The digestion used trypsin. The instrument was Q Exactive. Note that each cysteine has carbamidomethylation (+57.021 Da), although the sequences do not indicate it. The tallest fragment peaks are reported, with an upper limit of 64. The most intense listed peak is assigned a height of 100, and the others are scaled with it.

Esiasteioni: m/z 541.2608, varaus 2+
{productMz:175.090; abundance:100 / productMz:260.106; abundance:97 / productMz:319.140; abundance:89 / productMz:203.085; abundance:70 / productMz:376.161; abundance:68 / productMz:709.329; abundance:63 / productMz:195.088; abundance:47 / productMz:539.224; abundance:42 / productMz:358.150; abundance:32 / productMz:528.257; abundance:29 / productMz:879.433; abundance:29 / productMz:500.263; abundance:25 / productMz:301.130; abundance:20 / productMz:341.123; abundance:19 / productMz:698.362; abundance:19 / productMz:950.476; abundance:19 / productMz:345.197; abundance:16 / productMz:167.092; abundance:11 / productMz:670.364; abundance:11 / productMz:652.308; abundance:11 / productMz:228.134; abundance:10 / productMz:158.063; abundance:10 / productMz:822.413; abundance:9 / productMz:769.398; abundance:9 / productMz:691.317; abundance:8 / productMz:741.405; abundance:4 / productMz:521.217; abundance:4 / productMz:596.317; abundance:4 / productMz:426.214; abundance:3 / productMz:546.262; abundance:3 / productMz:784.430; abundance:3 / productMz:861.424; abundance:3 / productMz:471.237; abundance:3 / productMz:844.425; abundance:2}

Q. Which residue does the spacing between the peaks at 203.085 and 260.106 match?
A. gap=57.021; residue=glycine (G); residue mass=57.021

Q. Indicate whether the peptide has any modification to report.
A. No, nothing to report.

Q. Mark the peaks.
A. 319.140 = y2; 376.161 = y3; 539.224 = y4; 652.308 = y5; 709.329 = y6; 822.413 = y7; 879.433 = y8; 950.476 = y9; 203.085 = b2; 260.106 = b3; 301.130 = y2-18; 358.150 = y3-18; 521.217 = y4-18; 175.090 = a2; 167.092 = internal GH-28; 195.088 = internal GH; 228.134 = internal GLG; 471.237 = internal LYGH

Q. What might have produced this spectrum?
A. MAGLGLYGHY
Estimated probability: 99%